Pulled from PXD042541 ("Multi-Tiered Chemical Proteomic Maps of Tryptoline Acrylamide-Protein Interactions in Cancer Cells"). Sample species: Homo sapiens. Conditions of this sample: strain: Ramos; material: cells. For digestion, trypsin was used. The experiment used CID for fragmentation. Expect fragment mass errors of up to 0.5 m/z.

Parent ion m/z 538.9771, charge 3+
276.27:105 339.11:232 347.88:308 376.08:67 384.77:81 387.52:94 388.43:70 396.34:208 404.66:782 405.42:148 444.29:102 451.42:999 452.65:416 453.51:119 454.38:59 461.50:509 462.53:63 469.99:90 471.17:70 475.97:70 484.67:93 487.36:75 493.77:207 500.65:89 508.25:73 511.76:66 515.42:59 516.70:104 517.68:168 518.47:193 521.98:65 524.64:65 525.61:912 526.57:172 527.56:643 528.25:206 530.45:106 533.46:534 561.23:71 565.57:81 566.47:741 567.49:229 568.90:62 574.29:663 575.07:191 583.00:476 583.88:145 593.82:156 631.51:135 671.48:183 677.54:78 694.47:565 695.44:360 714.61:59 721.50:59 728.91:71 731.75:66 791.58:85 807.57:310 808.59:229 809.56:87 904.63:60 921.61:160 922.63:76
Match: [+304.2071]-NFQLNQDK[+304.2071]
Estimated confidence: probable
Other candidates: none
Modified residues: a TMTpro tag on the N-terminus and a TMTpro tag on K8 | Formula: C59[13C]14H117N15[15N]4O21 | Precursor error: +4.5 ppm | Matched intensity: 43% | Bonds covered: 3 of 7 | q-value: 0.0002 | Source protein: Proteasome maturation protein (POMP, Q9Y244) | Order taken from the database: N1-L4, N5-Q6
What each peak is: 451.42 y1, 525.61 y6^2 or b6^2, 404.66 b4^2 or y4^2, 566.47 y2, 694.47 y3 or b3, 461.50 y5^2 or b5^2, 583.00 b7^2, 807.57 b4, 347.88 y3^2 or b3^2, 567.49 y2 iso1, 921.61 y5 or b5